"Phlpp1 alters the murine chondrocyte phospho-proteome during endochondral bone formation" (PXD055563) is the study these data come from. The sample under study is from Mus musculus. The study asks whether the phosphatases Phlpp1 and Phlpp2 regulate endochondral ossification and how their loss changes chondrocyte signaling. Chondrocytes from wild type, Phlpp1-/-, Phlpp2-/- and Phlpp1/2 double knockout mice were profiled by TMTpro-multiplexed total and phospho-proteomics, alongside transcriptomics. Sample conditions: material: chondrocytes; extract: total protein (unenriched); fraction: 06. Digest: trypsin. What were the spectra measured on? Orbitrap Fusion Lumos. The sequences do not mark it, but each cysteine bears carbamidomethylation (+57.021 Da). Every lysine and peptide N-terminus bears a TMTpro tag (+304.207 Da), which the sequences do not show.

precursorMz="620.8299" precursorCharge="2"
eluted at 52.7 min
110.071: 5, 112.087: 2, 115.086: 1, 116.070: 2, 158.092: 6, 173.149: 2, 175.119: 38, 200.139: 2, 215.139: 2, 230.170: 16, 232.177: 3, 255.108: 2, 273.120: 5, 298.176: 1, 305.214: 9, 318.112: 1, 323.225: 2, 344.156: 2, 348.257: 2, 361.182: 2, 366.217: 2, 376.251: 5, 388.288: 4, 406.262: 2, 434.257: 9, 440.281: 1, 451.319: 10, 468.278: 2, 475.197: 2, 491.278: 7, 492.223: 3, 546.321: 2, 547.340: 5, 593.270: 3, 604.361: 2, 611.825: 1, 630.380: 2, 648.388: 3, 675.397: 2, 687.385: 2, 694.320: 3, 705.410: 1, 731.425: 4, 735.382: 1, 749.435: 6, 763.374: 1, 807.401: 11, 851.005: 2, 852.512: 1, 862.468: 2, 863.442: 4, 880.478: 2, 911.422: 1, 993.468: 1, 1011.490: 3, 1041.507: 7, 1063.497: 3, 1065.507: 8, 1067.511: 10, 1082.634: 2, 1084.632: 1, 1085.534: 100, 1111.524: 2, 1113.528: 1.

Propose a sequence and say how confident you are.
EITTMADR
P(correct): 99%

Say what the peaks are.
y1 175.119, y7 807.401, intact tag 305.214, b1 434.257, b4 749.435, y1-NH3 158.092, y2-NH3 273.120, b2 547.340, b4-H2O 731.425, b3 648.388, y4 492.223, y5 593.270, y6 694.320, b3-H2O 630.380, y4-NH3 475.197, y3-NH3 344.156, immonium R-NH3 112.087, b5 880.478, a1 406.262, y3 361.182, b5-H2O 862.468, internal MAD 318.112, prec-H2O++ 611.825

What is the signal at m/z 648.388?
What appears at m/z 648.388 is b3, namely the first 3 residues (EIT), charge 1+.

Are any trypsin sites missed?
No missed cleavages.

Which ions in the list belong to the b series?
b1, b2, b3, b4 and b5.